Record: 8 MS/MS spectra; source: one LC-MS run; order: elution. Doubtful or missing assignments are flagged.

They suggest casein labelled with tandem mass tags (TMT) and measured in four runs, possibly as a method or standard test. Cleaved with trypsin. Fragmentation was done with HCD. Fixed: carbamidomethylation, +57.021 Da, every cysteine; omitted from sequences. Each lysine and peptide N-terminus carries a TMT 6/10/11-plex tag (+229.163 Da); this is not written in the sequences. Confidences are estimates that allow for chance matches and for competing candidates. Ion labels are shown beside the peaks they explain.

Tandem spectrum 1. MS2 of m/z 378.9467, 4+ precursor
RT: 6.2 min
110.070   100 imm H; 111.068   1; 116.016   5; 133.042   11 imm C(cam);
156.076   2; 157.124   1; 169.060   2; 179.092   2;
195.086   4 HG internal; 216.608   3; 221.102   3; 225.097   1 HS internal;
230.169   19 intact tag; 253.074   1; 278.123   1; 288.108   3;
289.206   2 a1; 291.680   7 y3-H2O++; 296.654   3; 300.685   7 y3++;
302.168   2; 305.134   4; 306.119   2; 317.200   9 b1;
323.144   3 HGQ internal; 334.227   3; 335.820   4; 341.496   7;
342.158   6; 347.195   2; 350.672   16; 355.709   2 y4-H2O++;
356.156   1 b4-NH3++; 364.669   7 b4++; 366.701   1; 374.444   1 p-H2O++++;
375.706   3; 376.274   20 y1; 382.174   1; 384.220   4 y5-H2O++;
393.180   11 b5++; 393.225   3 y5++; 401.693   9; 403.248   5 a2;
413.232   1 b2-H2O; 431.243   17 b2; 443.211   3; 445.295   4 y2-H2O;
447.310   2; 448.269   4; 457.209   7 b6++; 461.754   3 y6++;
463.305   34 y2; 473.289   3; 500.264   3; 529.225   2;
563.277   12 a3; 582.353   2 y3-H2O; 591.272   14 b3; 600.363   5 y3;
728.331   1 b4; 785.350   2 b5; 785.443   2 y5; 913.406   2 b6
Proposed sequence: SNCHGQHSK
Chance of being right: 0.99

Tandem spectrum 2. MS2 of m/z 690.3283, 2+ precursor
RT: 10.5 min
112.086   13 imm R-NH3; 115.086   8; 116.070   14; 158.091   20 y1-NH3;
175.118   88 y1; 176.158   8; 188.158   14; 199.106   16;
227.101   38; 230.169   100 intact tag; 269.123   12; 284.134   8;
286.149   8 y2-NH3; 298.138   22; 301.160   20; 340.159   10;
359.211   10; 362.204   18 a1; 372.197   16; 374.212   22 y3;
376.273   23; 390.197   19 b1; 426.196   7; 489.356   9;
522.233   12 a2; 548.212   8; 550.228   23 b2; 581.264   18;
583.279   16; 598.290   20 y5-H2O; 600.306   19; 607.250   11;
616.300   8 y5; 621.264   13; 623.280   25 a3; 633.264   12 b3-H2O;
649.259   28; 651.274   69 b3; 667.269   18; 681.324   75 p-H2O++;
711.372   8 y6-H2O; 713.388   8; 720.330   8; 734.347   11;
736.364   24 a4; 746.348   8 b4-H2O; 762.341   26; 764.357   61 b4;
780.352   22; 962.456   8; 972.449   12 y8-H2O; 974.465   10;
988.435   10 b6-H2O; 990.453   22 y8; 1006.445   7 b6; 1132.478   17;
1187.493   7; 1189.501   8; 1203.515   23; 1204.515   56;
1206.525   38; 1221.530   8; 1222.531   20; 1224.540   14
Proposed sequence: CCTLP[Oxidation]EAQR
Chance of being right: 0.55
Alternatives: none of these (confidence 0.45)

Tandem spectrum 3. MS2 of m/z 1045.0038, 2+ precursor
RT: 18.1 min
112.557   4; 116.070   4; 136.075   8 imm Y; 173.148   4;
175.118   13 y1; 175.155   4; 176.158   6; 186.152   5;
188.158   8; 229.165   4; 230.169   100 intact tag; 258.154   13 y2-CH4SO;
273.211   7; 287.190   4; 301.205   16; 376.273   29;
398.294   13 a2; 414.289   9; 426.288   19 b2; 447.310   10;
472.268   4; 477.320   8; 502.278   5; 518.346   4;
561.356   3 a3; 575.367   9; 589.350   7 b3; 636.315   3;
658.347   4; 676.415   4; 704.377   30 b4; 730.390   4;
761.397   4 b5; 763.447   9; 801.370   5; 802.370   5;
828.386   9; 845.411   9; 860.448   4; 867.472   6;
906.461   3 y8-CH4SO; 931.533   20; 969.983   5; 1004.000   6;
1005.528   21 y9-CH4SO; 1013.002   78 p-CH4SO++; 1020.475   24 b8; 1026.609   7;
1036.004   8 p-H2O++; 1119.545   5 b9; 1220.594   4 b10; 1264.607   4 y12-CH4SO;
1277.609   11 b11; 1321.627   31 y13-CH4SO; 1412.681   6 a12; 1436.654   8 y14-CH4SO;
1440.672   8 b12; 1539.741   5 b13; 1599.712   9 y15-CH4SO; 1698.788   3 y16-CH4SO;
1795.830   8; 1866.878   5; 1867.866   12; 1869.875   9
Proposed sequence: PVYDGGSDVTGYVVEM[Oxidation]R
Chance of being right: 0.99

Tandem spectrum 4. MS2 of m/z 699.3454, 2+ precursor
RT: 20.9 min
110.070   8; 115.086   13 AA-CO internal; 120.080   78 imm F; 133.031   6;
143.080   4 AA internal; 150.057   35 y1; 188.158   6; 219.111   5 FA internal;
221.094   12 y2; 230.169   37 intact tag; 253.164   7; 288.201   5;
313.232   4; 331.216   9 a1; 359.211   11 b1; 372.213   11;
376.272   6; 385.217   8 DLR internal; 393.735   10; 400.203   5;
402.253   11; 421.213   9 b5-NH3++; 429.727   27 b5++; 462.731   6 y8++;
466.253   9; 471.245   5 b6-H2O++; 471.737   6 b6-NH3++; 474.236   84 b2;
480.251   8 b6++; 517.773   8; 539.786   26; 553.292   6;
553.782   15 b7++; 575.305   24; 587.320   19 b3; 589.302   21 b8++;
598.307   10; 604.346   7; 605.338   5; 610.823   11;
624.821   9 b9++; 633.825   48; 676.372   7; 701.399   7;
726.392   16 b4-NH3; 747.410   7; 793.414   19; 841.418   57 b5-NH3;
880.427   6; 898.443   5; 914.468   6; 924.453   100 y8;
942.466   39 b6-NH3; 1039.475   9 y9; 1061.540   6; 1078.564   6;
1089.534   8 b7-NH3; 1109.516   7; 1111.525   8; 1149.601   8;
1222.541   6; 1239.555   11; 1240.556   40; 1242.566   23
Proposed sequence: EDLRDTFAAM
Chance of being right: 0.99

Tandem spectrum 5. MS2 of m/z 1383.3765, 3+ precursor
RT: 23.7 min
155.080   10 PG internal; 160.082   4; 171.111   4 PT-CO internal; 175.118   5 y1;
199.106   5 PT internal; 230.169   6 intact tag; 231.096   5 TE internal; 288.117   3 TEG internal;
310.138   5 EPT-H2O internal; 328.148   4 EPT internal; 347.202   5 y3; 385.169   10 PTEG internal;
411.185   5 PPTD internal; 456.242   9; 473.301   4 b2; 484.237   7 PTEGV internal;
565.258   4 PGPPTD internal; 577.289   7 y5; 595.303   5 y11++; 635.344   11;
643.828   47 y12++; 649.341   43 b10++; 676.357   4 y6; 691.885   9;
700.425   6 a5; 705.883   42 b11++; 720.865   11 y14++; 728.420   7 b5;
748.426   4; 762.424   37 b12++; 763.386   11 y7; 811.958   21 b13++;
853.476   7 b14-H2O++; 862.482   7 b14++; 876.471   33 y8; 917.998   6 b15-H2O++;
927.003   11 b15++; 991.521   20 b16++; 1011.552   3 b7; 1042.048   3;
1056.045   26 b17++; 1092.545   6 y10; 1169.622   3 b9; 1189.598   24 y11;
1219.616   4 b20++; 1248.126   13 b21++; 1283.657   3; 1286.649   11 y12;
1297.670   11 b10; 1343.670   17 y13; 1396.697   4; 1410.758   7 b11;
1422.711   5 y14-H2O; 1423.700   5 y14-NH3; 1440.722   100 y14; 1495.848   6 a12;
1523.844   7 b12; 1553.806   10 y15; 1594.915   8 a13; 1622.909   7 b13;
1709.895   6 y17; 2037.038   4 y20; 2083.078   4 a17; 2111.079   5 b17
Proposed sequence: SRPSAPWTGQIIVTEEEPTEGVIPGPPTDLSVTEATR selected as M+1
Chance of being right: 0.99

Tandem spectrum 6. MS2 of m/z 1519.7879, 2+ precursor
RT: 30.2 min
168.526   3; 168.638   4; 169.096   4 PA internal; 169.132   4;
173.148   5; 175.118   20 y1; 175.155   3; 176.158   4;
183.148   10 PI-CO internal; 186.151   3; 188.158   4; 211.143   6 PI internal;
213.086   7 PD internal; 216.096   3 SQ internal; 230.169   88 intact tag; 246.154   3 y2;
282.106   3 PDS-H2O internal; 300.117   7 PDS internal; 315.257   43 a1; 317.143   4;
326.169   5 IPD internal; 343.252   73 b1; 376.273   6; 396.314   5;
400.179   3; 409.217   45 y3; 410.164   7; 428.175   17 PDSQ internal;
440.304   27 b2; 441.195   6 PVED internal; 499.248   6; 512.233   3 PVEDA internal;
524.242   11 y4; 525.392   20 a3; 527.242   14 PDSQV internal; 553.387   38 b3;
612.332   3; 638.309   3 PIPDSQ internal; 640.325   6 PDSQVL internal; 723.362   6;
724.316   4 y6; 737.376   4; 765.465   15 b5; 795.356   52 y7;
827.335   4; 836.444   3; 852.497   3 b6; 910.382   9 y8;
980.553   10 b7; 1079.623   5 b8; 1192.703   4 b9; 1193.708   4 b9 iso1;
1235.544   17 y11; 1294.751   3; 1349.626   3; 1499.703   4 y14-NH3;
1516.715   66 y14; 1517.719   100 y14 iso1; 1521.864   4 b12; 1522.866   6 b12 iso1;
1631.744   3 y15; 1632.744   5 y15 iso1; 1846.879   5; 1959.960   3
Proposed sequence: LPIPDSQVLTIDPALPVEDAAEDYAR selected as M+1
Chance of being right: 0.99

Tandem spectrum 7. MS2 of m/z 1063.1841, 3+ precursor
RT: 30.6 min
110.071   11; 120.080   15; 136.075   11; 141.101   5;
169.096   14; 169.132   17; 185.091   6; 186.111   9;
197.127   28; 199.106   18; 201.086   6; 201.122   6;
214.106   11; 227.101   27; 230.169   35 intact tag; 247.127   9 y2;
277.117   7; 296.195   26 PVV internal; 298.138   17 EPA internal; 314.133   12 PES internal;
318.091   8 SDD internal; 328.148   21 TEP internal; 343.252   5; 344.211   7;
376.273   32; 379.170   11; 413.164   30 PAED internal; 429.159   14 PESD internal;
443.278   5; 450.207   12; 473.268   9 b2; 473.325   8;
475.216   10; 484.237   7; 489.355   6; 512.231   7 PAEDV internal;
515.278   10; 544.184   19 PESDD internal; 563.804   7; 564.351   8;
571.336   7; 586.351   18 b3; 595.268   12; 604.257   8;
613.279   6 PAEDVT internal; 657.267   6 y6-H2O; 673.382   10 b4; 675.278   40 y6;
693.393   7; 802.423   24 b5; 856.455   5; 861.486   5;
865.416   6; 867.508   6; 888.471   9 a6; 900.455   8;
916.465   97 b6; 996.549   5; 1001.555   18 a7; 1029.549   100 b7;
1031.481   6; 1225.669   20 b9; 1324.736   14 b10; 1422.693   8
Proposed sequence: GWISENIPVVITTEPAEDVTMPESDDL selected as M+1
Chance of being right: 0.90

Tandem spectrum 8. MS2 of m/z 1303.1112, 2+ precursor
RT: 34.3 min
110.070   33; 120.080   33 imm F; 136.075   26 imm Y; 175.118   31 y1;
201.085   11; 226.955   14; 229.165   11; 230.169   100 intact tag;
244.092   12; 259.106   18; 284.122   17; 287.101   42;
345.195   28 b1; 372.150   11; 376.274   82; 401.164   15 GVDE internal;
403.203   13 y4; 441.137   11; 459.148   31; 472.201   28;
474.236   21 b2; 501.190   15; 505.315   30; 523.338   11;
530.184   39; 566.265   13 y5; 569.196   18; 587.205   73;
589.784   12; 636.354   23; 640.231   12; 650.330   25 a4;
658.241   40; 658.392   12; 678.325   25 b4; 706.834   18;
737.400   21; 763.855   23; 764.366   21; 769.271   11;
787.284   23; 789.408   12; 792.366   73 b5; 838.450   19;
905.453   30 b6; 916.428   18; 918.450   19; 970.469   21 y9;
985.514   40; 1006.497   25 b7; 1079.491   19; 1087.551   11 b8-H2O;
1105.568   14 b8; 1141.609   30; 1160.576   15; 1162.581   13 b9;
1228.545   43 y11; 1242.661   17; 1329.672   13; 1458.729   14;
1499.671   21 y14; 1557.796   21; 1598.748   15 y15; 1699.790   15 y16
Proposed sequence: DEGFNITVGVDEETGFVYGGNR selected as M+1
Chance of being right: 0.99